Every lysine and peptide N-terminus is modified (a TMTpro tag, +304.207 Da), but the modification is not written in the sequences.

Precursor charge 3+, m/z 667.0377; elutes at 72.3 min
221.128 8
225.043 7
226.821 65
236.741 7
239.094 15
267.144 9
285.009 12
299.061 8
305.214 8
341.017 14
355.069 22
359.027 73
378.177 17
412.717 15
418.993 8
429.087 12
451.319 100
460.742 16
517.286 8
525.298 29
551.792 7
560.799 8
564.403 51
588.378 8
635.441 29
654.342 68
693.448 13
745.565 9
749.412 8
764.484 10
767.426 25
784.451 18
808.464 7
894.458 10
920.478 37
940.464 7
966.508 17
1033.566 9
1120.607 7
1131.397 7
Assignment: GYEIH[Oxidation]ISDEALK
Estimated confidence: probable, 90%
PTMs: oxidation on H5 | Elemental formula: C77[13C]14H145N17[15N]4O28 | Explained intensity: 53% | Order taken from the database: G1-Y2
Fragment annotation:
221.128 8 ?
225.043 7 ?
226.821 65 ?
236.741 7 ?
239.094 15 ?
267.144 9 internal IH[Oxidation]
285.009 12 ?
299.061 8 ?
305.214 8 intact tag
341.017 14 ?
355.069 22 ?
359.027 73 ?
378.177 17 ?
412.717 15 ?
418.993 8 ?
429.087 12 ?
451.319 100 y1
460.742 16 b5^2
517.286 8 b6^2
525.298 29 b2
551.792 7 b7-H2O^2
560.799 8 b7^2
564.403 51 y2
588.378 8 ?
635.441 29 y3
654.342 68 b3
693.448 13 ?
745.565 9 ?
749.412 8 b4-H2O
764.484 10 y4
767.426 25 b4
784.451 18 ?
808.464 7 ?
894.458 10 ?
920.478 37 b5
940.464 7 ?
966.508 17 ?
1033.566 9 b6
1120.607 7 b7
1131.397 7 ?

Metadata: Protease used: trypsin. Spectra from Orbitrap Fusion Lumos.